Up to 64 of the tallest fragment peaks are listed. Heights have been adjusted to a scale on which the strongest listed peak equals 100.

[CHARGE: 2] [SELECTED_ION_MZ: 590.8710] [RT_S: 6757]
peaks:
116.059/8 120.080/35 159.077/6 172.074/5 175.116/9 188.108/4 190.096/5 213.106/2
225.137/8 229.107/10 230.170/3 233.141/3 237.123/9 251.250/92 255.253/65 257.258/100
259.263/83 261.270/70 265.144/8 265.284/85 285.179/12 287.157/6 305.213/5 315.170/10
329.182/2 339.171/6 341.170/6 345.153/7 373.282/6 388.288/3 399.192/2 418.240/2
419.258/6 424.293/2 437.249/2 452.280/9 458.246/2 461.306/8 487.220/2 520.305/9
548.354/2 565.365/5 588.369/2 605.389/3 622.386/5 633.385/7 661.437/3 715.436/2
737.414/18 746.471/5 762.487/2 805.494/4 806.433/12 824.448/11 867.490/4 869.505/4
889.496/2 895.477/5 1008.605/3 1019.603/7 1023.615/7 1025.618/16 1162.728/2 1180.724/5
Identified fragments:
120.080 imm F
175.116 y1
305.213 whole tag
418.240 y3-NH3
419.258 b1
520.305 b2
548.354 y4
605.389 a3
633.385 b3
661.437 y5
746.471 b4
762.487 y6
Best hit: (tmtpro)-NTILFLR, likely; or (tmtpro)-NTLIFIR, unlikely
Neutral mass: 1179.727 Da

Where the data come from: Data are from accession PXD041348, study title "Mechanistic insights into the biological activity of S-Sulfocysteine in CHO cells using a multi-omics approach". Sample organism: Cricetulus griseus. Sample conditions: run type: fraction series; strain: CHO-K1 GS; material: cells; extract: tryptic peptides, high pH reversed-phase fraction; fraction: fraction 4. The proteins underwent trypsin digestion. Mass spectrometer used: timsTOF Pro.